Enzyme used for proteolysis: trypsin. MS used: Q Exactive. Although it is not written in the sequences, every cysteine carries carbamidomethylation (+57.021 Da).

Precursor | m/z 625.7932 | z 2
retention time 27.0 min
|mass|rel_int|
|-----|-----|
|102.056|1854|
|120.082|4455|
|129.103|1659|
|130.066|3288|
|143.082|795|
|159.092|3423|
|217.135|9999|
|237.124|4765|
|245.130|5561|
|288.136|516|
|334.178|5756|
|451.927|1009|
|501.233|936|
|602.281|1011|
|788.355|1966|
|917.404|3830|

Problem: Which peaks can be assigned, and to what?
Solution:
217.135  internal-PF-CO
334.178  y3
245.130  internal-PF
237.124  y2
120.082  immonium F
917.404  b8
159.092  immonium W
788.355  b7
102.056  immonium E
602.281  b6
501.233  b5
143.082  internal-AA
288.136  internal-TW

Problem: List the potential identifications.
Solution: {"KAADDTWEPFA": "confident"}

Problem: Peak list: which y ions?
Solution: y2 and y3.

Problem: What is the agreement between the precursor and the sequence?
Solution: Expected m/z 625.7880; deviation +8.3 ppm.